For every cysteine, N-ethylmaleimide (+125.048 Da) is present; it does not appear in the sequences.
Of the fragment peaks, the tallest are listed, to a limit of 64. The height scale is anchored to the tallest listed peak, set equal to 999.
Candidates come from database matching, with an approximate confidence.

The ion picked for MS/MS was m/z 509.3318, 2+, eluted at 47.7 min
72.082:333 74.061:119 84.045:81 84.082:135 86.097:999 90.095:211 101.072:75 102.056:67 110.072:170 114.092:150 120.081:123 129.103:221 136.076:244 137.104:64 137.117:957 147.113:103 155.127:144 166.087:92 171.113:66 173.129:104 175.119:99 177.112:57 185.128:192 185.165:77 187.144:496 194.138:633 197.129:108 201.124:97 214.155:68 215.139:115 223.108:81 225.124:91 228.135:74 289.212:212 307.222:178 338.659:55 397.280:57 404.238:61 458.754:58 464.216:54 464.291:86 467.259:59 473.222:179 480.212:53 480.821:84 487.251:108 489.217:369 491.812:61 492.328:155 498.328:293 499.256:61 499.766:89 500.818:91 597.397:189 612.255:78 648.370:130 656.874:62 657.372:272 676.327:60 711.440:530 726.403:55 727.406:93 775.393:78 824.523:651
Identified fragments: 72.082 is V immonium, 74.061 is T immonium, 86.097 is L/I immonium, 173.129 is internal VT-CO, 177.112 is b2-NH3, 185.128 is y1, 194.138 is b2, 201.124 is internal VT, 228.135 is internal LN, 289.212 is b3-H2O, 307.222 is b3, 397.280 is y3, 404.238 is b4-NH3, 480.821 is y8(2+), 498.328 is y4, 500.818 is prec-NH3(2+), 597.397 is y5, 711.440 is y6, 824.523 is y7
Hits:
1. GK[+8.0142]LNVTVLR[+10.0083], probability 99%
PTMs: a heavy SILAC label on K2 and a heavy SILAC label on R9; Chemical formula: C32[13C]12H82N8[15N]6O12; Calculated monoisotopic mass: 1016.6461 Da; Mass error: +2.9 ppm; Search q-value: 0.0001; Order taken from the database: V7-L8

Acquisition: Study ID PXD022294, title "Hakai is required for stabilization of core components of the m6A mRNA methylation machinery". The sample comes from Drosophila melanogaster. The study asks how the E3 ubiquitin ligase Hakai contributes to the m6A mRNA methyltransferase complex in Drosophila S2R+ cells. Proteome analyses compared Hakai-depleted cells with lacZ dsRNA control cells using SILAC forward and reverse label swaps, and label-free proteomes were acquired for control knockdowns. The sample: strain: S2R+; material: cells; silac mix: Hakai knockdown (heavy) vs lacZ control knockdown (light), forward. Protein cleavage by trypsin. Mass spectrometer: Q Exactive Plus. Fragmentation method: HCD.